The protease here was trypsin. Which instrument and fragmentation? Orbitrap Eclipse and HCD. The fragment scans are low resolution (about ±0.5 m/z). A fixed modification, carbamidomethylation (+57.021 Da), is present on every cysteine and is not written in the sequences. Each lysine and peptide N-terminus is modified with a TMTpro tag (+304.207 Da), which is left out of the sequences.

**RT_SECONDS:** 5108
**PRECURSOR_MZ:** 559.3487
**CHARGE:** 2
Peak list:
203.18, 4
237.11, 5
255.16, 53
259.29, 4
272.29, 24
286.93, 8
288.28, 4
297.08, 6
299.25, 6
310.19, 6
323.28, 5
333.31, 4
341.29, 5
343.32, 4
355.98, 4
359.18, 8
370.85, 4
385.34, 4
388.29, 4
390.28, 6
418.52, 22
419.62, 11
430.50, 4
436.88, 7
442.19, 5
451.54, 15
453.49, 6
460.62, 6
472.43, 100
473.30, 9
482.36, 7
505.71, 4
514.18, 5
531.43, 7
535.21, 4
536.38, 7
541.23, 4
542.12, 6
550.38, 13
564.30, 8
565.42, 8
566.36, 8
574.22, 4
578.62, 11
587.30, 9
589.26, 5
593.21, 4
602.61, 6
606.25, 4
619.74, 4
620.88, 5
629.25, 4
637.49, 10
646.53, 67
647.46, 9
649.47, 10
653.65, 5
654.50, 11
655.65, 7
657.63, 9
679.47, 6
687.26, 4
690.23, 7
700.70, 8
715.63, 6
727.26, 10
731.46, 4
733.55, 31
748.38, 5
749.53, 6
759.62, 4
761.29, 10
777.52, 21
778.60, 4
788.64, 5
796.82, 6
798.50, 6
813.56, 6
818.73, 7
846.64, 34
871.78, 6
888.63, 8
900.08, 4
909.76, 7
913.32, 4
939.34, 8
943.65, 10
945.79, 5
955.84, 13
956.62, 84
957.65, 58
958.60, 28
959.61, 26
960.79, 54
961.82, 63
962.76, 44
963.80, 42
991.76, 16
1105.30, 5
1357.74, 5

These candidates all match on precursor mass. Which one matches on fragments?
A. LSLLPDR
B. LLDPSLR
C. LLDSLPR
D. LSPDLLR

Candidate C, LLDSLPR.

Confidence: 0.99
Peak labels:
272.29 → y2
385.34 → y3
418.52 → b1
472.43 → y4
473.30 → y4 iso1
531.43 → b2
550.38 → p-H2O^2
587.30 → y5
646.53 → b3
647.46 → b3 iso1
700.70 → y6
715.63 → b4-H2O
733.55 → b4
846.64 → b5
943.65 → b6